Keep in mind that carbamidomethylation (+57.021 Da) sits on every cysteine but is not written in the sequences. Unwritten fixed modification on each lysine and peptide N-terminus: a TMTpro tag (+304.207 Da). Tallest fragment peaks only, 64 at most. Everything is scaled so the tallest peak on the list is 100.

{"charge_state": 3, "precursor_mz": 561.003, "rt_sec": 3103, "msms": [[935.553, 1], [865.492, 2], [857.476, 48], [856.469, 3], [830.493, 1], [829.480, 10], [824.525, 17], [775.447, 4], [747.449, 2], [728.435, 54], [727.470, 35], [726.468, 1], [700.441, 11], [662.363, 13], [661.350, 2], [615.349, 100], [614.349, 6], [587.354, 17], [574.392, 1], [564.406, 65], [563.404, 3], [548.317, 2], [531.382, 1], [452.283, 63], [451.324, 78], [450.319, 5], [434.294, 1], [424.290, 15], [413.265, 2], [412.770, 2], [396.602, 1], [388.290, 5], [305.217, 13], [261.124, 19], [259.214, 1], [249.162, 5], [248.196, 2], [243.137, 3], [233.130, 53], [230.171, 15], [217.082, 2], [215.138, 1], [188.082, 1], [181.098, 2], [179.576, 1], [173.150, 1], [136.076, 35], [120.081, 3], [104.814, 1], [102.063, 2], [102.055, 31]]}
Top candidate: FYLEPYLK
Probability correct: 99%
PTMs: only the fixed ones
Matched intensity: 89%
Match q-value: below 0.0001
Protein: Cytochrome b-c1 complex subunit 7 (Uqcrb, Q9D855)
Location: 89-96
Measured neutral mass: 1679.987 Da
Order not shown by the fragments: none
Annotated peaks: 451.32 (y1) | 564.41 (y2) | 727.47 (y3) | 824.53 (y4) | 412.77 (y4^2+) | 452.28 (b1) | 615.35 (b2) | 728.44 (b3) | 857.48 (b4) | 434.29 (y1-NH3) | 935.55 (y5-H2O) | 424.29 (a1) | 587.35 (a2) | 700.44 (a3) | 829.48 (a4) | 215.14 (int LE-CO) | 233.13 (int PY-CO) | 243.14 (int LE) | 261.12 (int PY) | 102.06 (immonium E) | 120.08 (immonium F) | 136.08 (immonium Y) | 305.22 (cleaved tag)

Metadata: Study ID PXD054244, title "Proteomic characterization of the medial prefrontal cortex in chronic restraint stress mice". Sample from Mus musculus. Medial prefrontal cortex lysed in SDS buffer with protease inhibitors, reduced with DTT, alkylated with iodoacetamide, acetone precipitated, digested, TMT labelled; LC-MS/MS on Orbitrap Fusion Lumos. Recorded for this sample: material: medial prefrontal cortex. Digestion enzyme: trypsin. Instrument: Orbitrap Fusion Lumos.